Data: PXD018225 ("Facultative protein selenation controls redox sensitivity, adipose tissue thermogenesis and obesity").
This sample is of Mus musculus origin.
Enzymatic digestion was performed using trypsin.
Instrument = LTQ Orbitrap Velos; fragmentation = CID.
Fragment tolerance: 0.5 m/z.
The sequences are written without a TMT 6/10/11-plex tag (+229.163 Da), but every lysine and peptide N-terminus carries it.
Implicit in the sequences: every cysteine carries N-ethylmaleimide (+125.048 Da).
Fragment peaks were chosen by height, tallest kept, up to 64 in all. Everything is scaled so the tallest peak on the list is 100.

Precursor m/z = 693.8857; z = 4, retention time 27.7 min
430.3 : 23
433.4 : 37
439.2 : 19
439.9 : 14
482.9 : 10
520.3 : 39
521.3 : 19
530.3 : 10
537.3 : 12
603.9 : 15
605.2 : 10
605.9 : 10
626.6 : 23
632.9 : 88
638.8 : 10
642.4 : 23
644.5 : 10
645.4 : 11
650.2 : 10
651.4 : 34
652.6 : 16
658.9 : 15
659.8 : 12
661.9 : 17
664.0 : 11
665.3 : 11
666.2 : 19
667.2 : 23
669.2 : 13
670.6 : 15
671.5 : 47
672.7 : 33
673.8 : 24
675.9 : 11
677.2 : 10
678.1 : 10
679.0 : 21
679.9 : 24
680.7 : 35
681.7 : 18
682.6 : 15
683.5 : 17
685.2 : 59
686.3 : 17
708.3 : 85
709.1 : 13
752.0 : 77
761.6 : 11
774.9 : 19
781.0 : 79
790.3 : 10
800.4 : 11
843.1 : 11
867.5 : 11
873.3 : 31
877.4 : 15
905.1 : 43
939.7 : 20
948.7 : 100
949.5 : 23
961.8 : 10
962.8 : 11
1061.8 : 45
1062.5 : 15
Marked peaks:
y2	433.4
y3	520.3
y4	651.4
y6	877.4
y10²⁺	626.6
b5²⁺	644.5
b7²⁺	761.6
b10²⁺	905.1
b11²⁺	948.7
b11³⁺	632.9
b13²⁺	1061.8
b13³⁺	708.3
b14³⁺	752.0
b15³⁺	781.0
Best candidate: KMKPDFSSAESPEMSGK
P(correct): 99%
Chemical formula: C110[13C]16H206N24[15N]4O36S2 | Error: +4.6 ppm | Cleavages seen: 7 of 16 | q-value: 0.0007 | Taxon: Mus musculus | Order not shown by the fragments: K1-D5, F6-S7, S8-E10, P12-E13, G16-K17